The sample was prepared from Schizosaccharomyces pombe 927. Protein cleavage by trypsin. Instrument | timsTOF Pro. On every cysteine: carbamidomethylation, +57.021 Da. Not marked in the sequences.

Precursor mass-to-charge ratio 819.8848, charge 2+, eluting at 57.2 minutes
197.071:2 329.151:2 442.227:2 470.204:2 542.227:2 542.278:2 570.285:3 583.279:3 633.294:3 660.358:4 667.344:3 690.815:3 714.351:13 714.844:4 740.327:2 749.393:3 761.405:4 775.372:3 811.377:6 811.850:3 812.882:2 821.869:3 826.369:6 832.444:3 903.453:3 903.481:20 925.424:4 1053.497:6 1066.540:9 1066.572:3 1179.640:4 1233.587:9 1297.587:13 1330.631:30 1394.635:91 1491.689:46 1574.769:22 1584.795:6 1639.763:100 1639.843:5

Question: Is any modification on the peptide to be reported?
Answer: Yes. Present: oxidation on M5.

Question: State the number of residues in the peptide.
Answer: 14 residues.

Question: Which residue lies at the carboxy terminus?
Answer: R (arginine).

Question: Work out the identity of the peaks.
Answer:
583.28 → y5
826.37 → y7
1053.50 → y9
1297.59 → y11
1394.64 → y12
1491.69 → y13
1233.59 → y11-CH4SO
1330.63 → y12-CH4SO
749.39 → b7-CH4SO
811.38 → precursor-NH3++
470.20 → int PPM[+15.9949]Q

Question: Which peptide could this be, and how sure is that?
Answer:
1) FPPPM[+15.9949]QVENYASSR (firm, 99%)